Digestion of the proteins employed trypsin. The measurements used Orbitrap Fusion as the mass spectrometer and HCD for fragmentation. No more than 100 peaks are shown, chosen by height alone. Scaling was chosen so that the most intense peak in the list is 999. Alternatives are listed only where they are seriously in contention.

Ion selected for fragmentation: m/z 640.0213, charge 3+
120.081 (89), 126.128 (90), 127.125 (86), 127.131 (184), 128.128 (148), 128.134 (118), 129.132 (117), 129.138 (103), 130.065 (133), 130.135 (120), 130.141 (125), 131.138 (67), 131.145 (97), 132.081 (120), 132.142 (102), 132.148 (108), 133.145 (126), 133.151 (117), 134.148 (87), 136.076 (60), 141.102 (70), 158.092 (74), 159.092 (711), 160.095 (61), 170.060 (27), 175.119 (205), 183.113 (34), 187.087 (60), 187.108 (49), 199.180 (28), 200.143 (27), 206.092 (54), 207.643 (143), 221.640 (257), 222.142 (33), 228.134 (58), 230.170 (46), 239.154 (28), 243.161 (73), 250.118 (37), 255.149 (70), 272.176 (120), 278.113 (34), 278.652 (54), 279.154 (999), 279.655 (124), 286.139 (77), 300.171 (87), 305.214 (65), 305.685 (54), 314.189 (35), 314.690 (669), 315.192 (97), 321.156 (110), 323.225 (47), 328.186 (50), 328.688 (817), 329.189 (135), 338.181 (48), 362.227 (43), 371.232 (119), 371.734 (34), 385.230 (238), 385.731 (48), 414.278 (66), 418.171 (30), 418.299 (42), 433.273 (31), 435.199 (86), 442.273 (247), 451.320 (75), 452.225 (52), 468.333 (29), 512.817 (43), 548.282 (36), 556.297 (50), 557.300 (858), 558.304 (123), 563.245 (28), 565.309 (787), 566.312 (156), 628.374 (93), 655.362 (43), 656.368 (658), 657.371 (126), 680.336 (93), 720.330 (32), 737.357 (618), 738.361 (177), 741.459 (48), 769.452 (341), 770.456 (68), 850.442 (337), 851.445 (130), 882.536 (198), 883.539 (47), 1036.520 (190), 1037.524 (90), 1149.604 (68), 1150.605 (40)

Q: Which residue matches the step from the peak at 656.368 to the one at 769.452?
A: The residue matching the gap of 113.084 is leucine or isoleucine (L/I), residue mass 113.084.

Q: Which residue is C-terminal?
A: Arginine, symbol R.

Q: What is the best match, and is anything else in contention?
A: {"[TMTpro]-HDVILWLGDLNYR": "almost certain"}

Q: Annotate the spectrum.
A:
b2^2	279.15
b2	557.30
b3^2	328.69
y4	565.31
W immonium	159.09
b3	656.37
y6	737.36
b4	769.45
y7	850.44
b1^2	221.64
b1	442.27
b4^2	385.23
y1	175.12
b5	882.54
y8	1036.52
reporter	127.13
y6 13C	738.36
y4 13C	566.31
reporter	128.13
b3^2 13C	329.19
y7 13C	851.45
b3 13C	657.37
reporter	133.15
reporter	130.14
b2^2 13C	279.66
b2 13C	558.30
reporter	130.14
int LW-CO	272.18
reporter	128.13
reporter	133.15
reporter	129.13
y2-NH3	321.16
reporter	132.15
reporter	129.14
reporter	132.14
reporter	131.15
a3	628.37
y5	680.34
y8 13C	1037.52
reporter	126.13
reporter	134.15
int LW	300.17
reporter	127.13
y3-NH3	435.20
int LGD	286.14
y1-NH3	158.09
y9	1149.60
b4 13C	770.46
reporter	131.14
a1	414.28
cleaved tag	305.21
W immonium 13C	160.10
Y immonium	136.08
int LN	228.13
y3	452.23
int DVI	328.19
b4^2 13C	385.73
y2	338.18
a4	741.46
b5 13C	883.54
y9 13C	1150.61
int NY-CO	250.12
y4-NH3	548.28
int NY	278.11
b1^2 13C	222.14
y6-NH3	720.33

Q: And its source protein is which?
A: Type II inositol 1,4,5-trisphosphate 5-phosphatase (Inpp5b, D4A2N2), residues 522 to 534.

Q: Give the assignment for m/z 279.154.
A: You are looking at b2^2 at m/z 279.154, which corresponds to the first 2 residues (HD), charge 2+.

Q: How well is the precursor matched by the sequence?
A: By calculation the m/z is 640.0217, which means an error of -0.7 ppm.

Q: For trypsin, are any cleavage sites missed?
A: None present.